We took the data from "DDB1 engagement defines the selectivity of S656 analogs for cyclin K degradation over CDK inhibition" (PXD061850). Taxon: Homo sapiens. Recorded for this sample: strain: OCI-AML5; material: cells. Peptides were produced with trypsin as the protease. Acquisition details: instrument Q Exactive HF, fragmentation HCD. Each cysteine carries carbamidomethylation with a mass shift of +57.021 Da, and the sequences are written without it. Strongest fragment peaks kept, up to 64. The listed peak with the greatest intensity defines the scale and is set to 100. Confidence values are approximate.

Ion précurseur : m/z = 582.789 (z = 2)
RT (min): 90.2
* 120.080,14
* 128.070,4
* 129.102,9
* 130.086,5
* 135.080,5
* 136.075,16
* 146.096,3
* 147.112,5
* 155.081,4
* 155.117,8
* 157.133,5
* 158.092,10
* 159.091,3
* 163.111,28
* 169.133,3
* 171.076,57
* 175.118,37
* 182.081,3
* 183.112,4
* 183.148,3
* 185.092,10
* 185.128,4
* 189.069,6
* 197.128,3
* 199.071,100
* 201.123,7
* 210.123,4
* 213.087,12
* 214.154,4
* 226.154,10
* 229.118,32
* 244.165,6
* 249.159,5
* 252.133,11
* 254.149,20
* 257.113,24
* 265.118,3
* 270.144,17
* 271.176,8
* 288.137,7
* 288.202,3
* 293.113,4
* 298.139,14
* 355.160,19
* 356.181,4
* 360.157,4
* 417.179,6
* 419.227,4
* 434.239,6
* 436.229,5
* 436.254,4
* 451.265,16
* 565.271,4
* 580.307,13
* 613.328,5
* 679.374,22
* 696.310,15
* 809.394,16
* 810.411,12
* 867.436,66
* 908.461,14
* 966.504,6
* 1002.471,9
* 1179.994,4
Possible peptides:
* [Delta:H(2)C(2)]-DGVGMVEYLR 90%
Calculated monoisotopic mass: 1163.5645 Da | Bonds covered: 8 of 9 | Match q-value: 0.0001
Assigned peaks:
* 120.080,14 "?"
* 128.070,4 "?"
* 129.102,9 "?"
* 130.086,5 "?"
* 135.080,5 "?"
* 136.075,16 "imm Y"
* 146.096,3 "?"
* 147.112,5 "?"
* 155.081,4 "?"
* 155.117,8 "?"
* 157.133,5 "?"
* 158.092,10 "y1-NH3"
* 159.091,3 "?"
* 163.111,28 "?"
* 169.133,3 "?"
* 171.076,57 "a2"
* 175.118,37 "y1"
* 182.081,3 "?"
* 183.112,4 "?"
* 183.148,3 "?"
* 185.092,10 "?"
* 185.128,4 "?"
* 189.069,6 "GM internal"
* 197.128,3 "?"
* 199.071,100 "b2"
* 201.123,7 "VE-CO internal"
* 210.123,4 "?"
* 213.087,12 "?"
* 214.154,4 "?"
* 226.154,10 "?"
* 229.118,32 "VE internal"
* 244.165,6 "?"
* 249.159,5 "?"
* 252.133,11 "?"
* 254.149,20 "?"
* 257.113,24 "?"
* 265.118,3 "EY-CO internal"
* 270.144,17 "a3"
* 271.176,8 "y2-NH3"
* 288.137,7 "VGM internal"
* 288.202,3 "y2"
* 293.113,4 "EY internal"
* 298.139,14 "b3"
* 355.160,19 "b4"
* 356.181,4 "?"
* 360.157,4 "MVE internal"
* 417.179,6 "GMVE internal"
* 419.227,4 "?"
* 434.239,6 "y3-NH3"
* 436.229,5 "?"
* 436.254,4 "?"
* 451.265,16 "y3"
* 565.271,4 "?"
* 580.307,13 "y4"
* 613.328,5 "?"
* 679.374,22 "y5"
* 696.310,15 "?"
* 809.394,16 "?"
* 810.411,12 "y6"
* 867.436,66 "y7"
* 908.461,14 "?"
* 966.504,6 "y8"
* 1002.471,9 "?"
* 1179.994,4 "?"